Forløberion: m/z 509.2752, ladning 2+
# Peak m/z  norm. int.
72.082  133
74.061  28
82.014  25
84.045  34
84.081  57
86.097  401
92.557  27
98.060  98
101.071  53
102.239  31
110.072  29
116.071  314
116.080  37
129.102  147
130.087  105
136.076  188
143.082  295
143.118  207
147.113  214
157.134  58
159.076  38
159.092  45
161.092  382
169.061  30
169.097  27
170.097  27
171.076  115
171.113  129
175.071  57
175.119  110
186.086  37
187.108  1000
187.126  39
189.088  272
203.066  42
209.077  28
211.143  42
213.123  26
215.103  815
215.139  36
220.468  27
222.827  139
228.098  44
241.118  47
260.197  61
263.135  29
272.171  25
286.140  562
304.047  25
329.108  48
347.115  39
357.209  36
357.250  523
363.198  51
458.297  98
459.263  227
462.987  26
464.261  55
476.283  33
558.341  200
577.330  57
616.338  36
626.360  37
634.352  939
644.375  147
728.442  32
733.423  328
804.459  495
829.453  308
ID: STGQWTPLK
Match probability: 90%
Competing matches: none found
Molecular formula: C46H72N12O14
Monoisotopic mass: 1016.5291 Da
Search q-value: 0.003
Protein match: Branched-chain-amino-acid aminotransferase (BJF96_g6365, A0A444RRT8)
Species: Verticillium dahliae
Measured neutral mass: 1016.536 Da
Peak annotations: 74.061 = T immonium | 84.045 = Q-NH3 immonium | 84.081 = K-NH3 immonium | 86.097 = L/I immonium | 101.071 = Q immonium | 129.102 = y_1-H2O | 130.087 = y_1-NH3 | 147.113 = y_1 | 159.092 = W immonium | 161.092 = a_2 | 171.076 = b_2-H2O | 189.088 = b_2 | 228.098 = b_3-H2O | 260.197 = y_2 | 357.250 = y_3 | 458.297 = y_4 | 626.360 = y_5-H2O | 644.375 = y_5 | 829.453 = y_7

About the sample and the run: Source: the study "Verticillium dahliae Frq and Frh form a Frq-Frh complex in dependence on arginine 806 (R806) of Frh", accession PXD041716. The sample was sourced from Verticillium dahliae JR2. Experimental condition: strain: JR2; material: mycelium; medium: simulated xylem medium; time: 2 days; extract: GFP pull-down eluate. Protease: trypsin. Acquisition instrument: Q Exactive HF. The peak lists were processed by MaxQuant, which moves fragments of known charge to their 1+ m/z.